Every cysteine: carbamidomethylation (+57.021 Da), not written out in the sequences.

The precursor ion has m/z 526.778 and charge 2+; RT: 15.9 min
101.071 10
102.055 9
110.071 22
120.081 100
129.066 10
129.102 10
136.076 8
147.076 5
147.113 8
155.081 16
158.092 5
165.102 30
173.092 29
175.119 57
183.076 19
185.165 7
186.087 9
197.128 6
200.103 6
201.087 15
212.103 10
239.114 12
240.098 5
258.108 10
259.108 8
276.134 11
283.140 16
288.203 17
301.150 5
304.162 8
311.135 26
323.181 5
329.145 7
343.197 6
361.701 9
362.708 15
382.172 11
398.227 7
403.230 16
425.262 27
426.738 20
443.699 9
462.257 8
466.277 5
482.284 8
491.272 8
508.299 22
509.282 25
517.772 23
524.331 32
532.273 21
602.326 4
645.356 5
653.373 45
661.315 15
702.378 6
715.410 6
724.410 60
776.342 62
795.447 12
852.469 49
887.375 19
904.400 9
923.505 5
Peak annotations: 101.071 [int AG-CO], 102.055 [a1], 110.071 [imm H], 129.066 [int AG], 158.092 [y1-NH3], 173.092 [a2], 175.119 [y1], 183.076 [b2-H2O], 200.103 [int AGA], 201.087 [b2], 240.098 [b3-H2O], 258.108 [b3], 288.203 [y2], 301.150 [a4], 311.135 [b4-H2O], 329.145 [b4], 362.708 [y6^2+], 382.172 [b5-H2O], 398.227 [y7^2+], 425.262 [y3], 426.738 [y8^2+], 462.257 [y9^2+], 517.772 [precursor-H2O^2+], 524.331 [y4], 653.373 [y5], 724.410 [y6], 795.447 [y7], 852.469 [y8], 923.505 [y9]
Leading candidate: EAGAAEVHIR
Estimated confidence: 0.99
Modifications: none; Calculated mass: 1051.5411 Da; Share of listed intensity explained: 52%; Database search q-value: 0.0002

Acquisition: Cleaved with trypsin. Mass spectrometer: Orbitrap Exploris 480. Fragmentation method: HCD.